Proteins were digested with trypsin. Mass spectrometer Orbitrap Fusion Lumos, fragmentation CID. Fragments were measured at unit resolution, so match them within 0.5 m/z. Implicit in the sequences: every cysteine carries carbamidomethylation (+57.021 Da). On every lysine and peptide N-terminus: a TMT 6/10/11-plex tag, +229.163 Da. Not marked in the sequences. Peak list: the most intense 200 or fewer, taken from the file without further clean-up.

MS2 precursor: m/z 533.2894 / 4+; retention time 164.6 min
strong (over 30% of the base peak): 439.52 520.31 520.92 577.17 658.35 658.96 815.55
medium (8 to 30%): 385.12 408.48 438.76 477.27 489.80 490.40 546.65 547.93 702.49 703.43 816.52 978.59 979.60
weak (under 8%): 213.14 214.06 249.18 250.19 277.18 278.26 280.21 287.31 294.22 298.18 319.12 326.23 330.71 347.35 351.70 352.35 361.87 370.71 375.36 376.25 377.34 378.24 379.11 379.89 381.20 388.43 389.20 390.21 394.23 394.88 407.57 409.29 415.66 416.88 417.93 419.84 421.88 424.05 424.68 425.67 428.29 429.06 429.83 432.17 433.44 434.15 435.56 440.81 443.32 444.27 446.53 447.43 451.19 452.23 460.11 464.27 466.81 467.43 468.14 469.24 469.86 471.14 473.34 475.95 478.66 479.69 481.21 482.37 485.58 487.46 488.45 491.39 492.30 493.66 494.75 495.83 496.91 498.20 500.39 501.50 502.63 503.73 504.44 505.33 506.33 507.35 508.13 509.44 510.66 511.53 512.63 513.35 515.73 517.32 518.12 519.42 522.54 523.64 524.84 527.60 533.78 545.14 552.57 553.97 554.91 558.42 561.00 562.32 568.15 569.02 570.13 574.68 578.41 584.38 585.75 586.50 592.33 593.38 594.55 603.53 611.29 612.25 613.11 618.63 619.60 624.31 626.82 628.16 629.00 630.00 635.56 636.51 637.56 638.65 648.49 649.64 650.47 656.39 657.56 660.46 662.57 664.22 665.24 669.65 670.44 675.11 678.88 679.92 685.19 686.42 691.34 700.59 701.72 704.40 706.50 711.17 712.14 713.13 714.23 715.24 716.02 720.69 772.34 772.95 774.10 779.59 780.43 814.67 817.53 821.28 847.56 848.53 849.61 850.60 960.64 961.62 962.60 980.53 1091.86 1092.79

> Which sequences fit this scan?
FIPDIYIYTDHM(+15.99)K
ID confidence: very strong, 99%

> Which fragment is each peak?
577.17: y7++
439.52: y8+++
520.31: y6++
815.55: b5
658.35: y8++
490.40: b2
702.49: b4
489.80: b6++
546.65: b7++
703.43: b4 isotope
477.27: y9+++
408.48: b5++
385.12: y7+++
547.93: y11+++
978.59: b6
438.76: y5++
628.16: b8++
388.43: y4++
715.24: y9++
491.39: b2 isotope
376.25: y1
377.34: y1 isotope

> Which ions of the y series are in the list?
y1, y4, y5, y6, y7, y8, y9 and y11.

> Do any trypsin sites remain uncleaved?
No, none.